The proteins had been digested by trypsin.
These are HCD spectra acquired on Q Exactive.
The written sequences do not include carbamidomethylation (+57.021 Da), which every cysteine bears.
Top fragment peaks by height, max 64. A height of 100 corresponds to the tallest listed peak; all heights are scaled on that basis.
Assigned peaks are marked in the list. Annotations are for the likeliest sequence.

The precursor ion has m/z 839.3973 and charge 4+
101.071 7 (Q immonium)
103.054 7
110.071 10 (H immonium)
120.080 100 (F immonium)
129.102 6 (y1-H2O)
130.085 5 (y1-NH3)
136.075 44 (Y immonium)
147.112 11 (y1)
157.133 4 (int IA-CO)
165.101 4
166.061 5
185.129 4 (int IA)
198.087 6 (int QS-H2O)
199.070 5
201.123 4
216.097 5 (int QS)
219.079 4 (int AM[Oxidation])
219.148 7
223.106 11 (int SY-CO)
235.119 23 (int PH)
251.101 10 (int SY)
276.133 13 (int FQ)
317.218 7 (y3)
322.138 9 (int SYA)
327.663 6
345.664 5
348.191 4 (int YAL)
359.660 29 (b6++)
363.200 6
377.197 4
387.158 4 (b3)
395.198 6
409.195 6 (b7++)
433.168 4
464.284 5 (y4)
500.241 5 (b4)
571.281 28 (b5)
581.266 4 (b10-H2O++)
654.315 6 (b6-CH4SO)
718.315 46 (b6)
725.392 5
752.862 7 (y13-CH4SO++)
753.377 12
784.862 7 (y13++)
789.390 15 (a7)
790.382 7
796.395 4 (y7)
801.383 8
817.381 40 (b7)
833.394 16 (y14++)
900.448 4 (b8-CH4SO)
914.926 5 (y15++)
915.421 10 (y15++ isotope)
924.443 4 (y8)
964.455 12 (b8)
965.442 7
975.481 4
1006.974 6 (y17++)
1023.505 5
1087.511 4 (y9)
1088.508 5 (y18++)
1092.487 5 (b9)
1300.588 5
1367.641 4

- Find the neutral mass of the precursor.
  3353.560 Da [(m/z − 1.00728) × 4].

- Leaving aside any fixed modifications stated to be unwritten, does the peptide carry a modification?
  Yes, list oxidation on M6 and oxidation on M23.

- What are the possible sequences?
  DRDIAM[Oxidation]VFQSYALYPHMNVYQNM[Oxidation]AFGLK (confident)

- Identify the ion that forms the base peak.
  m/z 120.080 is F immonium: the immonium ion of phenylalanine.

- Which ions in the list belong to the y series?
  y1, y3, y4, y7, y8, y9, y13, y14, y15, y17 and y18.

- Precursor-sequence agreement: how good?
  The theoretical value, m/z 839.3991, yields a relative error of -2.1 ppm.

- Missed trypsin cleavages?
  Yes, 1: after R2.